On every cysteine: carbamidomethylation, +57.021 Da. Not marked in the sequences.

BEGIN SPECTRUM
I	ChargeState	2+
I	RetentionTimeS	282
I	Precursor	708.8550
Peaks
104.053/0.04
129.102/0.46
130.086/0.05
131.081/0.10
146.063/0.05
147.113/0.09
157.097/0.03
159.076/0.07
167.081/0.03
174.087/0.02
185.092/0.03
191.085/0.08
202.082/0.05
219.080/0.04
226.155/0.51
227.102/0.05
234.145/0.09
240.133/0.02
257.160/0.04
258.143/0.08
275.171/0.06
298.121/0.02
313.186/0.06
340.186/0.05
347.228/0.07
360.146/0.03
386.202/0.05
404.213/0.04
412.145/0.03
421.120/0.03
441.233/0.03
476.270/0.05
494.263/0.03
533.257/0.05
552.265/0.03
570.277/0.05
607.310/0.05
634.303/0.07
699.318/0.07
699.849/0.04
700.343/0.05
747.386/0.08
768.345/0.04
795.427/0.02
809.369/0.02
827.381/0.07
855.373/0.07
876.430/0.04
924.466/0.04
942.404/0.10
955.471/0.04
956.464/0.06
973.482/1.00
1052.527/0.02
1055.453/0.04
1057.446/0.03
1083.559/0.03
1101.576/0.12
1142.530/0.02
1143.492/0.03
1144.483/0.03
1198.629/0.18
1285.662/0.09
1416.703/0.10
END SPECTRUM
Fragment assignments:
104.053 → imm M
129.102 → y1-H2O+
130.086 → y1-NH3+
147.113 → y1+
157.097 → SP-CO internal
167.081 → SP-H2O internal
185.092 → SP internal
191.085 → a2+
219.080 → b2+
226.155 → PK internal
227.102 → PE internal
257.160 → y2-H2O+
258.143 → y2-NH3+
275.171 → y2+
298.121 → b3-H2O+
313.186 → SPK internal
340.186 → PEL internal
386.202 → y3-H2O+
404.213 → y3+
441.233 → PELT internal
533.257 → y4+
570.277 → PELTE internal
634.303 → y5+
699.318 → PELTEE internal
699.849 → precursor-H2O++
700.343 → precursor-NH3++
747.386 → y6+
876.430 → y7+
955.471 → y8-H2O+
956.464 → y8-NH3+
973.482 → y8+
1083.559 → y9-H2O+
1101.576 → y9+
1142.530 → b10+
1198.629 → y10+
1285.662 → y11+
1416.703 → precursor+
Candidate peptides:
1. MSPKPELTEEQK [confident, 99%]
Modifications: none | Formula: C60H101N15O22S | Monoisotopic mass: 1415.6966 Da | Precursor mass error: -0.8 ppm | Bond coverage: 11 of 11 | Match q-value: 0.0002 | Stretches of unproven order: none

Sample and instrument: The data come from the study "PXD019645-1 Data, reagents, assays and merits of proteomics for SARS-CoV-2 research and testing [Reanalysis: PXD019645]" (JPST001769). The enzyme used for digestion was trypsin. The mass spectrometer used for acquisition was Orbitrap Fusion Lumos.